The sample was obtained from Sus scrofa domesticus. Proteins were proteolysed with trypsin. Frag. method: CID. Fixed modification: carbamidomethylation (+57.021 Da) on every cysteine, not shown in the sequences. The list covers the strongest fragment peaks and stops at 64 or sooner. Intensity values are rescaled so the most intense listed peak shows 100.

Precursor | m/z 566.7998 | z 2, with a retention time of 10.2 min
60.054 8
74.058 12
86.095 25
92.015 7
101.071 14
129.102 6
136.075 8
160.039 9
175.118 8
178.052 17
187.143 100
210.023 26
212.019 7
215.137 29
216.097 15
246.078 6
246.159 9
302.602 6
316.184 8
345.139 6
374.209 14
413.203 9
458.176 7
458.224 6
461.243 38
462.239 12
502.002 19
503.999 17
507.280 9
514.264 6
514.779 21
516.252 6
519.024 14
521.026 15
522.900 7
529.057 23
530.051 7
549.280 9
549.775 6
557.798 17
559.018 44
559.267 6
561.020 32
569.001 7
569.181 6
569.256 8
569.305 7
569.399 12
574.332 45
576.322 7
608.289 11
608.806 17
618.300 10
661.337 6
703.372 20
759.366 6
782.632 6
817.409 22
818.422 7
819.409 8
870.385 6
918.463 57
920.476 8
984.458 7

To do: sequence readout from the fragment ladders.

The precursor sits at m/z 566.7998 with charge 2+, so the neutral mass is 1131.585 Da.

Stepping through the y ions from the C-terminus, beginning from water plus a proton (19.018):
y1 175.118: +156.100 = R
y2 246.159: +71.041 = A
y3 374.209: +128.050 = Q
y4 461.243: +87.034 = S
y5 574.332: +113.089 = L/I
y6 703.372: +129.040 = E
y7 817.409: +114.037 = N
y8 918.463: +101.054 = T
The gap from the last y ion to the whole peptide (MH+) is 214.13, which corresponds to maybe L/I + T; order not shown

In the b series, reading runs from the N-terminus and begins at a proton (1.007):
b2 215.137: +214.130 = maybe L/I + T; order not shown
b3 316.184: +101.047 = T
b5 559.267: +243.083 = maybe D + Q, or E + N, or G + W; order not shown

That gives {214.130}TNELSQAR; these steps do not settle the rest. Leu and Ile weigh the same, so both are written L.

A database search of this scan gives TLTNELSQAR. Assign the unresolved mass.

214.130 = TL (calculated 214.132)
Whole peptide: calculated 1131.588 Da, measured 1131.585.

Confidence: very high, 99%
Fragment ions: a1 = 74.058, L/I immonium = 86.095, Q immonium = 101.071, y1 = 175.118, a2 = 187.143, b2 = 215.137, internal-TN = 216.097, y2 = 246.159, b3 = 316.184, internal-TNE = 345.139, y3 = 374.209, b4-NH3 = 413.203, internal-LTNE = 458.224, y4 = 461.243, y9-H2O++ = 507.280, prec-H2O++ = 557.798, b5 = 559.267, y5 = 574.332, y6 = 703.372, y7 = 817.409, y8 = 918.463